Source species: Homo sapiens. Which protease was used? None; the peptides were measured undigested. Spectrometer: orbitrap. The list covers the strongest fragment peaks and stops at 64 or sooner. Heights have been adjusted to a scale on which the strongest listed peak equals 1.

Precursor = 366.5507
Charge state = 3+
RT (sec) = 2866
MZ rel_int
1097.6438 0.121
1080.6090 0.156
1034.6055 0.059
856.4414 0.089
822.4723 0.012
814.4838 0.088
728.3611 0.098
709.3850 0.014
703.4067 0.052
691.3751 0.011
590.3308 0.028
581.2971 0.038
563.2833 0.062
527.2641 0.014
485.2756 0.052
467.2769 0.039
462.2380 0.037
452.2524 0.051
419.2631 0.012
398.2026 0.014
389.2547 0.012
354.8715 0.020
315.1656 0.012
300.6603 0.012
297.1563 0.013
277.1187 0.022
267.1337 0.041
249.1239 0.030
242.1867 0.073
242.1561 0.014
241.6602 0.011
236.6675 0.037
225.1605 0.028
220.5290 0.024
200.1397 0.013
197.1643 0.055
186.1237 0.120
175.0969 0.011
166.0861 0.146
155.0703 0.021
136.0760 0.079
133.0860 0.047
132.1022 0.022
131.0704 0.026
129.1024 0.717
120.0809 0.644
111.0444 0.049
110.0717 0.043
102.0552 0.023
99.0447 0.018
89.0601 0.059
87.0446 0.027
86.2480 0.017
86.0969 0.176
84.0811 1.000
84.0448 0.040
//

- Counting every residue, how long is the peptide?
  Length: 9 residues.

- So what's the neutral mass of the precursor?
  The expression (m/z − 1.00728) × 3 evaluates to 1096.630 Da.

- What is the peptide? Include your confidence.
  1. KLKFEGKTF, 99%

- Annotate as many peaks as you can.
  84.0448: imm(E-H2O); 84.0811: imm(K-NH3); 86.0969: imm(L/I); 102.0552: imm(E); 120.0809: imm(F); 166.0861: y(1); 225.1605: b(2)-NH3; 242.1867: b(2); 249.1239: y(2)-H2O; 267.1337: y(2); 297.1563: int. EGK-H2O; 315.1656: int. EGK; 389.2547: int. LKF; 452.2524: y(4); 462.2380: int. KFEG; 485.2756: y(8)²⁺; 563.2833: y(5)-H2O; 581.2971: y(5); 703.4067: b(6); 728.3611: y(6); 814.4838: b(7)-NH3; 856.4414: y(7)

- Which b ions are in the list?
  b2 and b6.